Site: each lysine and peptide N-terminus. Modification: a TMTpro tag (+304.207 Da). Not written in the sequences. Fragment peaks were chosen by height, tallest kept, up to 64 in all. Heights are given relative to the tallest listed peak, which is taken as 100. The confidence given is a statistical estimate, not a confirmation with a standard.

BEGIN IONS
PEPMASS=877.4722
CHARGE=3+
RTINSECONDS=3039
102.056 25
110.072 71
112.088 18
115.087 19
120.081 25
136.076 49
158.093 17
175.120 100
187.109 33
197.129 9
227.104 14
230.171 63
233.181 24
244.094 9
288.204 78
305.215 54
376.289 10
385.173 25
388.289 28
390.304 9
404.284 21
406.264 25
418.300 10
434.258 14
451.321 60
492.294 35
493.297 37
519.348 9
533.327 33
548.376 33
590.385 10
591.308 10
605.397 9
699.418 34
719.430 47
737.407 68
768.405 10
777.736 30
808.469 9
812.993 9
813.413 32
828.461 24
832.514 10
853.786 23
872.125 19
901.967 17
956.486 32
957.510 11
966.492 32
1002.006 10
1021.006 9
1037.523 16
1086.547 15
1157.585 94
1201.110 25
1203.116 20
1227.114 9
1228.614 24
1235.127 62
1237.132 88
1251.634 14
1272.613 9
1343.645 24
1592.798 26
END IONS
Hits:
  TLAEINANRADAEEEAATRIPA 90%
Intensity explained: 34%
Bond coverage: 15 of 21
Source protein: Cytoplasmic dynein 1 intermediate chain 2 (Dync1i2, O88487)
Protein positions: 591-612
Neutral mass: 2629.395 Da
Stretches of unproven order: N6-R9, T18-I20, P21-A22
What each peak is: 187.109 y(2); 699.418 y(7); 828.461 y(8); 957.510 y(9); 1086.547 y(10); 1157.585 y(11); 1272.613 y(12); 1343.645 y(13); 956.486 y(18) 2+; 1021.006 y(19) 2+; 406.264 b(1); 519.348 b(2); 590.385 b(3); 719.430 b(4); 832.514 b(5); 737.407 b(11) 2+; 901.967 b(14) 2+; 966.492 b(15) 2+; 1002.006 b(16) 2+; 1037.523 b(17) 2+; 102.056 E immonium; 112.088 R-NH3 immonium; 305.215 whole tag

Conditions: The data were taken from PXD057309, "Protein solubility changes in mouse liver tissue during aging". Origin (species): Mus musculus. Conditions of this sample: run type: fraction series; material: liver; fraction: 22. The enzyme used for digestion was trypsin. How were the spectra acquired? On Orbitrap Exploris 480, using HCD.